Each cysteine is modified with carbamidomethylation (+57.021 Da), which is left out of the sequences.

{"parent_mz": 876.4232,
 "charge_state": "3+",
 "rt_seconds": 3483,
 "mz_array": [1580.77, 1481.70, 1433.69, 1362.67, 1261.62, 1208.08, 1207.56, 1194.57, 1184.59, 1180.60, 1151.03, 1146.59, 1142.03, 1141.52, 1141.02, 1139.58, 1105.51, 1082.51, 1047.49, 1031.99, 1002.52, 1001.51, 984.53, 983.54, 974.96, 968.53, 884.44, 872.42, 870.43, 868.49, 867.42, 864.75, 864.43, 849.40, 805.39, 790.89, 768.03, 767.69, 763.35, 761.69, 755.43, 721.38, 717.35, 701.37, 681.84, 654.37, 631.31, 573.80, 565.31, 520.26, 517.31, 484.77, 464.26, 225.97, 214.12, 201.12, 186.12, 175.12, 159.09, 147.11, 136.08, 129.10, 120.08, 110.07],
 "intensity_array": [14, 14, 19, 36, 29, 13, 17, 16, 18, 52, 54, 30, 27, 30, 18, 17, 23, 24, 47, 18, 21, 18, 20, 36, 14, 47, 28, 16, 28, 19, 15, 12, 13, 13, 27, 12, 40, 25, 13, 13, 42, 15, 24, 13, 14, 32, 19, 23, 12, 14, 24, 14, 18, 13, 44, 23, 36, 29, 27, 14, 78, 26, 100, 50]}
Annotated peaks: imm(H) 110.07, imm(F) 120.08, imm(Y) 136.08, y1 175.12, a2 186.12, b2 214.12, b4 464.26, y4 517.31, b5 565.31, y9^2 573.80, y10^2 631.31, y5 654.37, y11^2 681.84, y12^2 717.35, y6 755.43, y19^3 767.69, y19^3 isotope 768.03, y13^2 790.89, y20^3 805.39, y7 868.49, precursor-H2O^3 870.43, y14^2 872.42, b8 884.44, y8 983.54, y17^2 1031.99, b9 1047.49, y18^2 1082.51, y19-H2O^2 1142.03, y9 1146.59, y19^2 1151.03, b10 1194.57, y20^2 1207.56, y10 1261.62, y11 1362.67, y12 1433.69, y13 1580.77
Potential peptides:
- NVLHTDGFYFATDYDLTHTLQR [almost certain, 99%]
Modifications: none
Molecular formula: C119H171N31O37
Calculated mass: 2626.2452 Da
Intensity explained: 67%
Bond coverage: 16 of 21
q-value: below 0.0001
Neutral mass: 2626.248 Da
Residues the ladder does not order: N1-V2, D6-F8, T19-Q21

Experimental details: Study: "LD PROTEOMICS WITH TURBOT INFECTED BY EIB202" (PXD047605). The material is from Scophthalmus maximus. Experimental condition: material: liver lipid droplets; time: 48 hours post-injection; treatment: PBS injection (control). The protein sample was treated with trypsin for digestion. Which instrument and fragmentation? Q Exactive HF and HCD.